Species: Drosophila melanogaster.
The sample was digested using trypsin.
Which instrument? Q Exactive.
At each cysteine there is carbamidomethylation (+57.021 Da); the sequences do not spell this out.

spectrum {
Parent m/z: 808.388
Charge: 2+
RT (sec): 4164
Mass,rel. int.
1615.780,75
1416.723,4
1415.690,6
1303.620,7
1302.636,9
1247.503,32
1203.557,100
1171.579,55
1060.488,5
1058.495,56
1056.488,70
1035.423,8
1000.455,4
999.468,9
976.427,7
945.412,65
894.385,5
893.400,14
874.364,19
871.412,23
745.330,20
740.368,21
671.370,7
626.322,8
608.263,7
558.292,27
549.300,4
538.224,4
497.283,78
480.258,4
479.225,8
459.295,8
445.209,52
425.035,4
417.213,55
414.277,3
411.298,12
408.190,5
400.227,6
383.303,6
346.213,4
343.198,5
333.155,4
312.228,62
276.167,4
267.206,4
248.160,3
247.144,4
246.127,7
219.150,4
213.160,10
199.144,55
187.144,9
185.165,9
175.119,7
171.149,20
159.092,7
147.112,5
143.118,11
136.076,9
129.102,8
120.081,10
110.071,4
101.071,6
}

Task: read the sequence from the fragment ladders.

The precursor appears at m/z 808.388 with charge 2+; its neutral mass is 1614.761 Da.

y ions: C-terminus first, starting mass water plus a proton (19.018):
y1 147.112: +128.094 = K
y2 248.160: +101.048 = T
y3 408.190: +160.030 = C(+57.02)
y4 479.225: +71.035 = A
y5 608.263: +129.038 = E
y6 745.330: +137.067 = H
y7 874.364: +129.034 = E
y8 945.412: +71.048 = A
y9 1058.495: +113.083 = L/I
y10 1171.579: +113.084 = L/I
Whole peptide (MH+) minus the last y ion: 444.19 = an unread stretch

b series, N-terminal residue first, counted from a proton (1.007):
b(n) 445.209: +444.202 = an unread stretch
b(n) 558.292: +113.083 = L/I
b(n) 671.370: +113.078 = L/I

Reading, N- to C-terminus: {444.202}LLAEHEACTK (unresolved stretches are given as masses). Each L may be isoleucine.

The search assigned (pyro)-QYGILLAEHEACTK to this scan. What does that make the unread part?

- (pyro)-QYGI: calculated 444.201, observed 444.202
The peptide's calculated mass is 1614.771 Da.

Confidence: fairly confident, 90%
Peak identities: 101.071 [imm(Q)]; 110.071 [imm(H)]; 129.102 [y(1)-H2O]; 136.076 [imm(Y)]; 147.112 [y(1)]; 248.160 [y(2)]; 408.190 [y(3)]; 417.213 [a(4)]; 445.209 [b(4)]; 479.225 [y(4)]; 558.292 [b(5)]; 608.263 [y(5)]; 671.370 [b(6)]; 745.330 [y(6)]; 874.364 [y(7)]; 945.412 [y(8)]; 1058.495 [y(9)]; 1171.579 [y(10)]; 1615.780 [precursor]
Probably co-isolated: VVLVFGQMNEPPGAR [z=2] - 175.119 [y(1)]; 199.144 [b(2)]; 312.228 [b(3)]; 400.227 [y(4)]; 411.298 [b(4)]; 497.283 [y(5)]; 626.322 [y(6)]; 740.368 [y(7)]; 871.412 [y(8)]; 999.468 [y(9)]; 1056.488 [y(10)]; 1203.557 [y(11)]